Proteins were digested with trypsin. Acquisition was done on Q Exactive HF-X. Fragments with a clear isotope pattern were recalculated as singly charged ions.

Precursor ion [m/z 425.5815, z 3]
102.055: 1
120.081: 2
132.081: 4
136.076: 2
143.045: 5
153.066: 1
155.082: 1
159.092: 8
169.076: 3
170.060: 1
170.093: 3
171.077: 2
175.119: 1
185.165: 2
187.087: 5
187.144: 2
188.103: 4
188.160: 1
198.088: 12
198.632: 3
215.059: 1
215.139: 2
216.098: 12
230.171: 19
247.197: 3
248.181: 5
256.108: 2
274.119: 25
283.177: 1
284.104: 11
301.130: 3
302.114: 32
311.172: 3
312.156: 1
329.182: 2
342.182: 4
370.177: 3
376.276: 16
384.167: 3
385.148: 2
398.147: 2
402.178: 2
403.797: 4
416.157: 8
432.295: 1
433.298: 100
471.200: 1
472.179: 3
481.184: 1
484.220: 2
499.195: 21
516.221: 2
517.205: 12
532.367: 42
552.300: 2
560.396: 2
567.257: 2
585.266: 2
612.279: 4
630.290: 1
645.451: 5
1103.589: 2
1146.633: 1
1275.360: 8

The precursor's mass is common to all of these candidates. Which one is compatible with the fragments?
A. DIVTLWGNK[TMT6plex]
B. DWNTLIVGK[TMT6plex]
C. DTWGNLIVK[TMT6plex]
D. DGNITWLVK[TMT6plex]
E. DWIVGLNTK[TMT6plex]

Option B.

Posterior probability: 0.99
Fragment matches: imm. W at 159.092, internal-TL-CO at 187.144, internal-NT-CO at 188.103, internal-NT-H2O at 198.088, internal-TL at 215.139, internal-NT at 216.098, tag ion at 230.171, a_2 at 274.119, b_2-H2O at 284.104, internal-WN at 301.130, b_2 at 302.114, internal-NTL-H2O at 311.172, internal-NTL at 329.182, y_1 at 376.276, internal-WNT-H2O at 384.167, b_3-H2O at 398.147, internal-WNT at 402.178, b_3 at 416.157, y_2 at 433.298, b_4-H2O at 499.195, b_4 at 517.205, y_3 at 532.367, b_5-H2O at 612.279, b_5 at 630.290, y_4 at 645.451